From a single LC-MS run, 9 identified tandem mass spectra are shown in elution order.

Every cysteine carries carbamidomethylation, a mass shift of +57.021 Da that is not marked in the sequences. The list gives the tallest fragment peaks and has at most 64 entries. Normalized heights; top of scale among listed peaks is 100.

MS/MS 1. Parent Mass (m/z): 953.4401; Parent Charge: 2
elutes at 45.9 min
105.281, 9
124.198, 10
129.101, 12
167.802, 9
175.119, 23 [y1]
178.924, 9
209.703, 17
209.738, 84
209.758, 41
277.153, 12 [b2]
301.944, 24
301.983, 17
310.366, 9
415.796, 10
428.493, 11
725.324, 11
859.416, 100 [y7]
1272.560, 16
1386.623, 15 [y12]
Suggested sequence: LYNQNGNNQPDETLER selected as M+1
How sure: very likely, 85%
Explained intensity: 34%

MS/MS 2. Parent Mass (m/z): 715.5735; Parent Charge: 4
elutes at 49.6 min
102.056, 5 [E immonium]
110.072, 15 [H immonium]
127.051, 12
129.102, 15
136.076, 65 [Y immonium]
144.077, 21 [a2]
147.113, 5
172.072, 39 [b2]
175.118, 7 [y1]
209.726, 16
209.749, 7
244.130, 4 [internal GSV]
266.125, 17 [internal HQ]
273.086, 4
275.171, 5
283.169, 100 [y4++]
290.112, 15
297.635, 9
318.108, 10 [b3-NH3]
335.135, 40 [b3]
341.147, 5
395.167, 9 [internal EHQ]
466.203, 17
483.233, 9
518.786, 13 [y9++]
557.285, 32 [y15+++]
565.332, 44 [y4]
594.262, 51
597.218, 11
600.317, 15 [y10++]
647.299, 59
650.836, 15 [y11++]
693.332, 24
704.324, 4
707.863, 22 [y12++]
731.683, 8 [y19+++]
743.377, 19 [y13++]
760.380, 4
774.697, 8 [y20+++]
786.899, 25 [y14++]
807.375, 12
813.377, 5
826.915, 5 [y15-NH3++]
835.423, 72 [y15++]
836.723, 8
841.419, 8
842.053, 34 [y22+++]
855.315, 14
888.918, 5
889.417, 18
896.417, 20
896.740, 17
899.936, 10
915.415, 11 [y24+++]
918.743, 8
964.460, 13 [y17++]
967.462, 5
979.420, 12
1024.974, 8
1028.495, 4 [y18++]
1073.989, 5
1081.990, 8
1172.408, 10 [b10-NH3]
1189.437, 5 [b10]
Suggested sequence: NGYSDEHQEEPSANTYGSVIDPHRR selected as M+1
How sure: near certain, 99%
Explained intensity: 61%

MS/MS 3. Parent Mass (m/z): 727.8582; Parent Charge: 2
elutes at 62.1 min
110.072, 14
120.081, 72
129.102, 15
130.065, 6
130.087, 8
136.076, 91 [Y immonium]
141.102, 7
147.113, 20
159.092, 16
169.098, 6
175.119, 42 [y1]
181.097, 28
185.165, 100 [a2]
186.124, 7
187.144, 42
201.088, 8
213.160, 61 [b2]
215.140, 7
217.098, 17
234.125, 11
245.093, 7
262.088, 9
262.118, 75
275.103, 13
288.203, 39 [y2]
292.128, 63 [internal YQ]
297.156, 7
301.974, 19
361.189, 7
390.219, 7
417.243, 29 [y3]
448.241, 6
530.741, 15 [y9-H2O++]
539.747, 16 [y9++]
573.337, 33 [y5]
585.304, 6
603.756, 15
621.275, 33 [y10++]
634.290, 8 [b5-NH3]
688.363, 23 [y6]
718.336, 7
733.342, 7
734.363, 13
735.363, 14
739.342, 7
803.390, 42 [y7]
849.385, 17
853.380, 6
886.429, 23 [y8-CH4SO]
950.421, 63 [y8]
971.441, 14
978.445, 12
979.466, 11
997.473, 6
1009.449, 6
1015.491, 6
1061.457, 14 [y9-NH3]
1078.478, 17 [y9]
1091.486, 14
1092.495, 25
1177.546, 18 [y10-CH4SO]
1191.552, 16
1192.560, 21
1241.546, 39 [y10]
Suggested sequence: LVYQM(+15.99)DDGVELR selected as M+1
How sure: near certain, 99%
Explained intensity: 54%

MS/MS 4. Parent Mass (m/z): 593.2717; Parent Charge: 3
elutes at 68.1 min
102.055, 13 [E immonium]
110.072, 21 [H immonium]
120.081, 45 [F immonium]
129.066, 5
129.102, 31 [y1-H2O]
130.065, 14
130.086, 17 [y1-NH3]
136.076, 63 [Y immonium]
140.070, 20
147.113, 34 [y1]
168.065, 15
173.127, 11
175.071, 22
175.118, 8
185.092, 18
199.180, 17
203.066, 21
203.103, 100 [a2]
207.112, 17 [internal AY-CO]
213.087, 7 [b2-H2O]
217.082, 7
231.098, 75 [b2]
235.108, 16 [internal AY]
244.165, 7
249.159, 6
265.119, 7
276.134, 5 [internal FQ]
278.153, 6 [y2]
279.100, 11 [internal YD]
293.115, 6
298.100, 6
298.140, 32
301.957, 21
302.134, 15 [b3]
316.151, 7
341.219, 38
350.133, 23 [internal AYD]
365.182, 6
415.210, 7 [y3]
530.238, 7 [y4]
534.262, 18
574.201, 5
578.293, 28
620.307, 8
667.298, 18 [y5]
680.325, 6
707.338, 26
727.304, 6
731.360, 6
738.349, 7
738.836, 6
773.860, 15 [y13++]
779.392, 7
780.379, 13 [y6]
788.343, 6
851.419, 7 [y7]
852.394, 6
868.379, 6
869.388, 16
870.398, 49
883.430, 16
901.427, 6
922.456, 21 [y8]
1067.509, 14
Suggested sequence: TEAYDFQAALHDHMK selected as M+1
How sure: near certain, 99%
Explained intensity: 52%

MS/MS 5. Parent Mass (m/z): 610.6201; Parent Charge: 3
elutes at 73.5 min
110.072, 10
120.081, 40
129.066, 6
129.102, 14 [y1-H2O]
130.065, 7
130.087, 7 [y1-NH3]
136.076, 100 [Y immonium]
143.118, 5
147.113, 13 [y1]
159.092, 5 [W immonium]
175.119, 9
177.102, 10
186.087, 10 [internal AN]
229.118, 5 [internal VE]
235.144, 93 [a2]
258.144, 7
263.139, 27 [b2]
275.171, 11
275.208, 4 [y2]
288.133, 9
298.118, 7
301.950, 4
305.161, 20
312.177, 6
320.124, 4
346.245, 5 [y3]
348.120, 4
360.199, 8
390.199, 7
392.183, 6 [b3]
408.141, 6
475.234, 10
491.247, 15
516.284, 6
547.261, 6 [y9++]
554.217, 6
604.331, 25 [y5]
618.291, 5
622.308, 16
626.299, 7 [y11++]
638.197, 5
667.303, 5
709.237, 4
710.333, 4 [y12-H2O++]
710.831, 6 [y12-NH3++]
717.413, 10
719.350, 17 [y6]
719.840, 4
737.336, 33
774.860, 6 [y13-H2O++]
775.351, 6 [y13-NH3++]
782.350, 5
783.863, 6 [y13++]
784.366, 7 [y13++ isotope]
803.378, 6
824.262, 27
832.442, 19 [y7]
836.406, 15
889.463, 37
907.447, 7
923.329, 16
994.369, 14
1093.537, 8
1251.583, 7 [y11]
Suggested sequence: YVEWSANM(+15.99)LDEEAKK selected as M+1
How sure: near certain, 99%
Explained intensity: 48%

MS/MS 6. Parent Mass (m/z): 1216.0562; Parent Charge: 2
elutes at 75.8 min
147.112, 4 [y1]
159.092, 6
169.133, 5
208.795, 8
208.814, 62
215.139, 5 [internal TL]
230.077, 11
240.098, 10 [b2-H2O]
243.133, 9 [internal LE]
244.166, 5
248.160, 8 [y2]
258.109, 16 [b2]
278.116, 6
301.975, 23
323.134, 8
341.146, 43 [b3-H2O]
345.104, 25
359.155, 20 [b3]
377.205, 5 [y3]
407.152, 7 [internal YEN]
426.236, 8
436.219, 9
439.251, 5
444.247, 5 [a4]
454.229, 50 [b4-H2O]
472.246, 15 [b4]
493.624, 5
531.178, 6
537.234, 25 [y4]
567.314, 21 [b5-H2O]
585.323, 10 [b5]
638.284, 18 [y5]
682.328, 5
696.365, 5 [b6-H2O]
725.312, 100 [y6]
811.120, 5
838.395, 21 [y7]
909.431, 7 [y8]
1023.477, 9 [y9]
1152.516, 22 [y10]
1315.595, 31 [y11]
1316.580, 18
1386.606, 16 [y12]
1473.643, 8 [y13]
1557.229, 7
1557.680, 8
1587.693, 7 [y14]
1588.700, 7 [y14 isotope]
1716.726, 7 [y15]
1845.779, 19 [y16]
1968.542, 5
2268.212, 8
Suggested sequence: EQTLLEENSAYENAISTCETK selected as M+1
How sure: near certain, 99%
Explained intensity: 68%

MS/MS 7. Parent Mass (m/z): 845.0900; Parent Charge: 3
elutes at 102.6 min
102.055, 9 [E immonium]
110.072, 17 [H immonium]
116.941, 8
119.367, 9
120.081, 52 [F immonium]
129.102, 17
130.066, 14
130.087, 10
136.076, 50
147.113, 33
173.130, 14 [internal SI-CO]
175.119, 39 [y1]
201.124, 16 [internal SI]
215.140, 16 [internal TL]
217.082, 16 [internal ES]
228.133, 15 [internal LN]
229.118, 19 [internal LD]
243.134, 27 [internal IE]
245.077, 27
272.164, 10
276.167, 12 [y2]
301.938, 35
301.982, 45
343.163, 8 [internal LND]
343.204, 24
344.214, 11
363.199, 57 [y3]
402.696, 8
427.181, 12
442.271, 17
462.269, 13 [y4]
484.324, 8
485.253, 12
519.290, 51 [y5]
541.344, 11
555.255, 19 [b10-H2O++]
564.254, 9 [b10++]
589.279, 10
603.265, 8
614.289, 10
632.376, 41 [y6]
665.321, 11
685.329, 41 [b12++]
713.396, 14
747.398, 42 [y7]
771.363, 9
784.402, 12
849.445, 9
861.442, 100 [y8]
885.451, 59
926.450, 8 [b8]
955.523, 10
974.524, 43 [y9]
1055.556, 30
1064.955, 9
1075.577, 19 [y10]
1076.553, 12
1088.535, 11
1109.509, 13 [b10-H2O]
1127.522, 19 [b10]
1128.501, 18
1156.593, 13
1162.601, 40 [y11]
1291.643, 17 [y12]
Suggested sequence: LFNHLDGENSIESTLNDLGVSTR selected as M+2
How sure: near certain, 99%
Explained intensity: 57%

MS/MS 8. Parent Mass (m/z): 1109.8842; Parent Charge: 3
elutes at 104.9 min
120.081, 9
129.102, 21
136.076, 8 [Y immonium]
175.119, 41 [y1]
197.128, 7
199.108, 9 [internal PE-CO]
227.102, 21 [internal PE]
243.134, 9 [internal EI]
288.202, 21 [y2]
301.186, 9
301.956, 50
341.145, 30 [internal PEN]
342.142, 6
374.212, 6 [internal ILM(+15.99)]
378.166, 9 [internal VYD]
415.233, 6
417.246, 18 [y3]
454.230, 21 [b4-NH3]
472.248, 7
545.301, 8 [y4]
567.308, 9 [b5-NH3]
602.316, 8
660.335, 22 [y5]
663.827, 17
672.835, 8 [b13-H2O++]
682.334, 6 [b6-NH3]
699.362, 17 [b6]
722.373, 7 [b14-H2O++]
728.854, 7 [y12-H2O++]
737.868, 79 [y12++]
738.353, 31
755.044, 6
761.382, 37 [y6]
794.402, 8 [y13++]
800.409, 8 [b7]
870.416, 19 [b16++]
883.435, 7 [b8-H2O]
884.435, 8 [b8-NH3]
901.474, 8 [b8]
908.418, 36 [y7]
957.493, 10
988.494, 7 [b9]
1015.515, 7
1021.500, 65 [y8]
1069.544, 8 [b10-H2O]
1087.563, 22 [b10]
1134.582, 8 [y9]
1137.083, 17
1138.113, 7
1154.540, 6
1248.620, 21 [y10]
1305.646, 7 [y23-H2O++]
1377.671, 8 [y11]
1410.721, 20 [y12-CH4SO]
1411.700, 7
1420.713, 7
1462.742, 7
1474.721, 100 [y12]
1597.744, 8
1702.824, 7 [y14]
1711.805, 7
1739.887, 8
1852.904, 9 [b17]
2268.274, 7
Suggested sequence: VKDQLDTTSVTSSVYDLPENILM(+15.99)TDQEIR selected as M+1
How sure: very likely, 95%
Explained intensity: 74%

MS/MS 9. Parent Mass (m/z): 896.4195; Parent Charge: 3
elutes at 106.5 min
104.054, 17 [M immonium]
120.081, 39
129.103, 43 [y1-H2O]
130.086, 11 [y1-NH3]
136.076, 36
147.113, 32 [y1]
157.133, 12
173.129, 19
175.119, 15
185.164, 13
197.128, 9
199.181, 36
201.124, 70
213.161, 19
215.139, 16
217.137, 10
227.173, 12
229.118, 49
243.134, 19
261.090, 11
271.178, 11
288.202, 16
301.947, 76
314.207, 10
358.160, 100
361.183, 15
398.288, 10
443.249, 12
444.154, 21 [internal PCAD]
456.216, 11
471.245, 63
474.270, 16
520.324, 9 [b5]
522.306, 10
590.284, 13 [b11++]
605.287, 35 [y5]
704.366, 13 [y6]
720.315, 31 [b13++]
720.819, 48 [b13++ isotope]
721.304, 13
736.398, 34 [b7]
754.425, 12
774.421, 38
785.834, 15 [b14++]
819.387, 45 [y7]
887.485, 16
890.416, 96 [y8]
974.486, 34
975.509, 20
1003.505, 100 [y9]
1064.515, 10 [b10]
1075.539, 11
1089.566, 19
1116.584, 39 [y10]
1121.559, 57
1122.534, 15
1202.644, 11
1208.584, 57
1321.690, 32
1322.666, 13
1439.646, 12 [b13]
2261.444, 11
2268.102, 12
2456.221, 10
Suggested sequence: LGLHVSEPCADMEMIIADVNEQSK selected as M+1
How sure: near certain, 99%
Explained intensity: 36%

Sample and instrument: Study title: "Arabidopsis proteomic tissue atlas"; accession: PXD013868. The analysed material came from Arabidopsis thaliana. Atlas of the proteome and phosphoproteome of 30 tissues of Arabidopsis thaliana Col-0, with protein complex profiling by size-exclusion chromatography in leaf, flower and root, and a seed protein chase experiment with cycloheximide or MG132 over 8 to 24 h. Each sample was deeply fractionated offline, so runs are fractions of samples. Tissues homogenized, trypsin digested; full proteome fractionated by hydrophilic strong anion exchange (24 fractions), phosphopeptides IMAC-enriched and basic RP fractionated; native SEC (Superose 6, 80 fractions); DDA on Q Exactive HF. Recorded for this sample: strain: Columbia-0; genotype: wild type. The proteins had been digested by trypsin. Instrument: Q Exactive HF (fragmentation by HCD).